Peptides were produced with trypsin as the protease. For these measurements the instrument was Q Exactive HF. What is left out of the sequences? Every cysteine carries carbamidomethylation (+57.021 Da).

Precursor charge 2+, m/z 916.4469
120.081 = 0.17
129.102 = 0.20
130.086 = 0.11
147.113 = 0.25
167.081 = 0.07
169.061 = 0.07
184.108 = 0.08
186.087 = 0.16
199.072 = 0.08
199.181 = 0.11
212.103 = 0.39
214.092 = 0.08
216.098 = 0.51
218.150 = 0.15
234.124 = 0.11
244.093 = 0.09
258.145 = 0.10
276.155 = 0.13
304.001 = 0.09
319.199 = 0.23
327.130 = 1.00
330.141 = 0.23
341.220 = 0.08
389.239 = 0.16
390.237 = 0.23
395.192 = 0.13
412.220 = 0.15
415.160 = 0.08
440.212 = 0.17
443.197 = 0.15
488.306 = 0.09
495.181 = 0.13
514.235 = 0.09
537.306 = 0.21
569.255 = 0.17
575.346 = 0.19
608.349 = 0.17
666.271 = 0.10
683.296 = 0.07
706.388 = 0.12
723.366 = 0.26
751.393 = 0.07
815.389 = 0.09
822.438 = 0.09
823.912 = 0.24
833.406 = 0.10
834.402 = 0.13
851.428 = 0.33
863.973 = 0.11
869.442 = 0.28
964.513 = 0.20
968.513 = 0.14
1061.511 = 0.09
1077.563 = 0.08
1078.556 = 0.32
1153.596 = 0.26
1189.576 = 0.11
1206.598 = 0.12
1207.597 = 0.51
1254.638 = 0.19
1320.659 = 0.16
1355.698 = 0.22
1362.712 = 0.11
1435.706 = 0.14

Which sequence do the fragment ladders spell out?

Precursor: m/z 916.4469; charge: 2+; neutral mass: 1830.879 Da.

With water plus a proton (19.018) as the starting point, the y ladder from the C-terminus reads:
y1 147.113: +128.095 = K
y2 276.155: +129.042 = E
y3 389.239: +113.084 = L/I
y4 488.306: +99.067 = V
y5 575.346: +87.040 = S
y6 706.388: +131.042 = M
y7 869.442: +163.054 = Y
y8 968.513: +99.071 = V
y10 1153.596: +185.083 = a gap that may be A + N, or G + Q (this step gives no order)
y11 1254.638: +101.042 = T
y12 1355.698: +101.060 = T
Going from the last y ion to the whole peptide (MH+): 476.19 = an unassigned stretch

b series, reading in from the N-terminus, initial value a proton (1.007):
b2 216.098: +215.091 = a gap that may be N + T, or Q + S (this step gives no order)
b3 330.141: +114.043 = N

Between the cleavages of b 330.141 and y 1355.698, by the precursor mass: 147.05 = F

Partial sequence: (215.091 Da)NFTT(185.083 Da)VYMSVLEK. L = Leu or Ile.

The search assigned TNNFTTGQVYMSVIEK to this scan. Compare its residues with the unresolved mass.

TN weighs 215.091, for the gap of 215.091.
GQ weighs 185.080, for the gap of 185.083.
Calculated mass 1830.882 Da; observed 1830.879 Da.

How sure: 99%
Assignments:
  147.113 y1 +K
  276.155 y2 +E
  389.239 y3 +I
  488.306 y4 +V
  575.346 y5 +S
  706.388 y6 +M
  869.442 y7 +Y
  968.513 y8 +V
  1153.596 y10 +GQ
  1254.638 y11 +T
  1355.698 y12 +T
  216.098 b2 +TN
  330.141 b3 +N
  129.102 y1-H2O
  130.086 y1-NH3
  258.145 y2-H2O
  851.428 y7-H2O
  1078.556 y9-H2O
  199.072 b2-NH3
  120.081 Imm-F